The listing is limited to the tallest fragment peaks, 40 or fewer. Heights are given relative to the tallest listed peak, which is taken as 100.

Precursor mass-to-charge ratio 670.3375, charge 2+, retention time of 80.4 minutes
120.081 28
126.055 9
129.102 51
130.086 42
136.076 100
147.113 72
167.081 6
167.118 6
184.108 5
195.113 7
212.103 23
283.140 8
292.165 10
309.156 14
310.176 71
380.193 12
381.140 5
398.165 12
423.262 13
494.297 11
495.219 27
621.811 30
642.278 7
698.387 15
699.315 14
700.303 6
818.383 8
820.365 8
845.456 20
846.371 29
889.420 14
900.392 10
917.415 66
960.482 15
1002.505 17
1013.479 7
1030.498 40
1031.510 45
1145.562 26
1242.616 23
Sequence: PPNADFGFALYK
Conf.: very high, 99%
Alternative assignments: n/a
PTMs: none; Formula: C65H90N14O17; Error: -0.3 ppm; Matched intensity: 96%; Species: Dicentrarchus labrax; Order not fixed by the main ion series: none
Ions assigned: [(120.081, "Imm-F"), (129.102, "y1-18"), (130.086, "y1-17"), (136.076, "Imm-Y"), (147.113, "y1"), (167.118, "a2"), (184.108, "internal PN-28"), (195.113, "b2"), (212.103, "internal PN"), (283.140, "internal PNA"), (292.165, "y2-18"), (309.156, "b3"), (310.176, "y2"), (380.193, "b4"), (398.165, "internal PNAD"), (423.262, "y3"), (494.297, "y4"), (495.219, "b5"), (621.811, "y11(2+)"), (698.387, "y6"), (699.315, "b7"), (818.383, "a8"), (845.456, "y7"), (846.371, "b8"), (889.420, "a9"), (900.392, "b9-17"), (917.415, "b9"), (960.482, "y8"), (1002.505, "a10"), (1013.479, "b10-17"), (1030.498, "b10"), (1031.510, "y9"), (1145.562, "y10"), (1242.616, "y11")]

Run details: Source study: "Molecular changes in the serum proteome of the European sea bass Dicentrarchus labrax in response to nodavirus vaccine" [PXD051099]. Organism: Dicentrarchus labrax. Sample conditions: material: blood serum. The protease here was trypsin. Recorded on Orbitrap Exploris 480.